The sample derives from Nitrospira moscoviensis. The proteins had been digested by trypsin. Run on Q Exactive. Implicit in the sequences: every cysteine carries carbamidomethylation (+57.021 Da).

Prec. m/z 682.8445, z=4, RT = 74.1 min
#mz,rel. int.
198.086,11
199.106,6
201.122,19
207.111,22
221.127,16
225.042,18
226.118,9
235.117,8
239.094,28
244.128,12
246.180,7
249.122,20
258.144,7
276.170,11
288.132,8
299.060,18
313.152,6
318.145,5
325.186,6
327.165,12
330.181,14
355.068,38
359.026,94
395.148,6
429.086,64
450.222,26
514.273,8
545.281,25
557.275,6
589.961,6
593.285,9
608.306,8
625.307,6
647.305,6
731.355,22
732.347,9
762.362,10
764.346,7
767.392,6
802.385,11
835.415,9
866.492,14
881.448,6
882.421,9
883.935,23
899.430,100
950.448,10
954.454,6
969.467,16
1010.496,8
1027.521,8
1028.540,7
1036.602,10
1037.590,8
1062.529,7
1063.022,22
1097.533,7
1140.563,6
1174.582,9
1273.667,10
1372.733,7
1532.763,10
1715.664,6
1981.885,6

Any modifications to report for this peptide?
Modifications to report: none.

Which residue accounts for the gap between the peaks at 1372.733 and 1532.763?
The observed gap, 160.030, agrees with the residue mass of cysteine (C) with carbamidomethylation, 160.031.

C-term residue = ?
R, that is, arginine.

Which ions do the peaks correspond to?
y4 at 545.281, y6 at 731.355, y7 at 802.385, y8 at 899.430, y8++ at 450.222, y9 at 1027.521, y9++ at 514.273, y10 at 1174.582, y11 at 1273.667, y12 at 1372.733, y13 at 1532.763, y14++ at 835.415, y14+++ at 557.275, y15++ at 883.935, y17++ at 969.467, y19++ at 1062.529, y21++ at 1140.563, b2 at 201.122, y8-NH3 at 882.421, y9-NH3 at 1010.496, b3-H2O at 330.181, int(PAG) at 226.118, int(GVS) at 244.128, int(TGV) at 258.144, int(PHC) at 395.148, int(PHCVV) at 593.285

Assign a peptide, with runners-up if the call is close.
LSFTGVSVGNPHCVVFKPAGEPWSR
Estimated probability: 0.99

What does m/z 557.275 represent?
The ion observed at m/z 557.275 is y14+++. It represents the last 14 residues (HCVVFKPAGEPWSR), charge 3+.

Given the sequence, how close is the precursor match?
Against the calculated m/z of 682.8471, the error is -3.8 ppm.

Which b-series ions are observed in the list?
b2.